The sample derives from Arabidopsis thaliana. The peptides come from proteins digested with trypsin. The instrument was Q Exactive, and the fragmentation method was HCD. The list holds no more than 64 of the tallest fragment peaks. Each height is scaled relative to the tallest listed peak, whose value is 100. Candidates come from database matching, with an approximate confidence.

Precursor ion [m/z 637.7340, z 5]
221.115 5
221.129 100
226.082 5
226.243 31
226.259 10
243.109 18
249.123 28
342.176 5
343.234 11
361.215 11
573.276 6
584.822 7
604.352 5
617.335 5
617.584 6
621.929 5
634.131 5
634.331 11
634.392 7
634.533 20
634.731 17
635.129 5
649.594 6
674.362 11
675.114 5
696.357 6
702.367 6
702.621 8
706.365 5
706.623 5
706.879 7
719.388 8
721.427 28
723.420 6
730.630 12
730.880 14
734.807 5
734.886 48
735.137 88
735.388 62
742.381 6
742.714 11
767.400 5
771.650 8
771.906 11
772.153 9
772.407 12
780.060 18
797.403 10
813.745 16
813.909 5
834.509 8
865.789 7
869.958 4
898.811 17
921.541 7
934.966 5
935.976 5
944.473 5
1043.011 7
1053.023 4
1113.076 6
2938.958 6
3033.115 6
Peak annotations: y3 343.234, y5 634.392, y6 721.427, y6++ 361.215, y7 834.509, y8 921.541, y15++ 869.958, y19++ 1113.076, y19+++ 742.381, y22+++ 865.789, y23+++ 898.811, b2 249.123, a2 221.129, prec-H2O^5 634.131, prec-NH3^5 634.331, internal NQV 342.176, prec-NH3^5 isotope 634.533, prec-NH3^5 2nd isotope 634.731, y19+++ isotope 742.714
Sequences that fit:
1. TFNQVEIKPEM[Oxidation]IGHYLAEFSISYKPVK | 90%
Modifications: oxidation on M11
Mass error: +0.7 ppm
Matched intensity: 36%
Residues the ladder does not order: T1-F2, N3-Q4, E6-K8, P9-I12, G13-F19, Y23-K24, P25-K27